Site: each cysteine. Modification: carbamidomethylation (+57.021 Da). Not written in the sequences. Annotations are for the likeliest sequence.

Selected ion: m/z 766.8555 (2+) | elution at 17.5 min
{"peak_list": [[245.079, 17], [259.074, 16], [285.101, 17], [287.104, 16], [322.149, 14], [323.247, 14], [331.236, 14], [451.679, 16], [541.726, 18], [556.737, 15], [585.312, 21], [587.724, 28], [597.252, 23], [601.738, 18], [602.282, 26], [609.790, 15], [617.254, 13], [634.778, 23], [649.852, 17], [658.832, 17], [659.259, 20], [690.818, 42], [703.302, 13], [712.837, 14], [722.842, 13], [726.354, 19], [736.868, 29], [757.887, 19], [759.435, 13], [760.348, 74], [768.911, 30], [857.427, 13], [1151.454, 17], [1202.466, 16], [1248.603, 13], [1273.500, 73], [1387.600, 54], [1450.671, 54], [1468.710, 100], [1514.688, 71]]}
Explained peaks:
331.236,y3 +ALK
1248.603,y10
285.101,b2 +M(+15.99)H
659.259,b5 +TCL
451.679,b7^2 +DQ
1202.466,b9 +YH
601.738,b9^2
1273.500,b10 +A
857.427,y7-17
322.149,b3-64
Top hit: M(+15.99)HTCLDQYHALK
Confidence: fairly confident
Modifications: oxidation on M1 | Molecular formula: C65H101N19O20S2 | Theoretical neutral mass: 1531.6912 Da | Precursor mass error: +3.4 ppm | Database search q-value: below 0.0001 | Order not shown by the fragments: M1-H2, T3-L5, D6-Q7, Y8-H9, L11-K12

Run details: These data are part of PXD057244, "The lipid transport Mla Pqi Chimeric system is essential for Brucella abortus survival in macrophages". Derived from Brucella abortus. Sample conditions: material: cell lysate; extract: Strep-tag affinity pull-down of MpcA (MagStrep XT beads). The enzyme used for digestion was trypsin. Instrument of acquisition: timsTOF Pro.